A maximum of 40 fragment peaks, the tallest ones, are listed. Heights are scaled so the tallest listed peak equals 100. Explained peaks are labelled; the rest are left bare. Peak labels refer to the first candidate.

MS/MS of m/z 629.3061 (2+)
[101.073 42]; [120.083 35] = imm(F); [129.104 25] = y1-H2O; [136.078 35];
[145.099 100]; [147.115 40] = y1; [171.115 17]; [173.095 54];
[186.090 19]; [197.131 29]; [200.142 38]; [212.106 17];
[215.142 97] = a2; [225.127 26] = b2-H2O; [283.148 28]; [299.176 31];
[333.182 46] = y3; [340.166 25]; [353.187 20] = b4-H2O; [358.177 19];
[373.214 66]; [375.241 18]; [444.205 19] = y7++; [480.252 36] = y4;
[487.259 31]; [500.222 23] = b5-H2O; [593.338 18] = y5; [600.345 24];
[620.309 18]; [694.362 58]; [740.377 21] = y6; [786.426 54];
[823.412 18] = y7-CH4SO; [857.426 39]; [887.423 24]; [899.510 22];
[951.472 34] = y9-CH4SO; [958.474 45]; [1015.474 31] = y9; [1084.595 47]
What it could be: {"ELGAM(ox)M(ox)LFGEK": 0.99}
Mods: oxidation on M5 and oxidation on M6 | Calculated mass: 1256.5781 Da | Intensity explained: 35% | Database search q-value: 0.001 | Residues the ladder does not order: E1-L2, G3-A4, G9-E10
Apparently also in the isolation window: TAGGAIWLNPEK, 2+, precursor 628.85. Ions: 173.095: b2; 358.177: b5; 373.214: y3; 487.259: y4; 600.345: y5; 786.426: y6; 899.510: y7; 1084.595: y10

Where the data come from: Experimental condition: material: bacterial cells; medium: meat simulation medium; time: exponential growth phase. Digested with trypsin. Data were collected with HCD fragmentation on Q Exactive HF-X.